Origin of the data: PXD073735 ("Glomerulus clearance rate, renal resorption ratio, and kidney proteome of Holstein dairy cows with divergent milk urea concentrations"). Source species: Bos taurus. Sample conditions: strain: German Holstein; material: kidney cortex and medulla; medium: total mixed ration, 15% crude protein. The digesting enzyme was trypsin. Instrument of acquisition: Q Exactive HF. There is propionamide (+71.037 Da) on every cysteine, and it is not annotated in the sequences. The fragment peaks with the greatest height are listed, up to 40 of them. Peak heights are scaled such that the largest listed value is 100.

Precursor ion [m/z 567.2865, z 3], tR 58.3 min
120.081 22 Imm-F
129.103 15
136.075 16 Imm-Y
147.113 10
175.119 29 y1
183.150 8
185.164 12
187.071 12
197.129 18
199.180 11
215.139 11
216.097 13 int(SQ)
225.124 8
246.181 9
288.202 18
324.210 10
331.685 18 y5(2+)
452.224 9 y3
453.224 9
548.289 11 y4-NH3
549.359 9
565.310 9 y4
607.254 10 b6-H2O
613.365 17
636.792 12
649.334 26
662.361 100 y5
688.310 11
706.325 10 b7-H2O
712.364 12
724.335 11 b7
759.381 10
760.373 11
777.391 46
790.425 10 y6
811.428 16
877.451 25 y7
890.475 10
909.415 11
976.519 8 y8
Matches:
* MSTGTFVVSQPLNYR	very high
Formula: C75H118N20O23S
Calculated monoisotopic mass: 1698.8399 Da
Explained intensity: 47%
Cleavages seen: 7 of 14
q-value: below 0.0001
Protein: 4-trimethylaminobutyraldehyde dehydrogenase (ALDH9A1, Q2KJH9)
Taxon: Bos taurus
Neutral mass: 1698.838 Da
Stretches of unproven order: M1-V7, N13-Y14
Apparently also in the isolation window: IVQQENVIQTMELR/3 at m/z 567.64, with y2 288.202, y5 649.334, b6 712.364, y6 777.391, b7 811.428, y7 890.475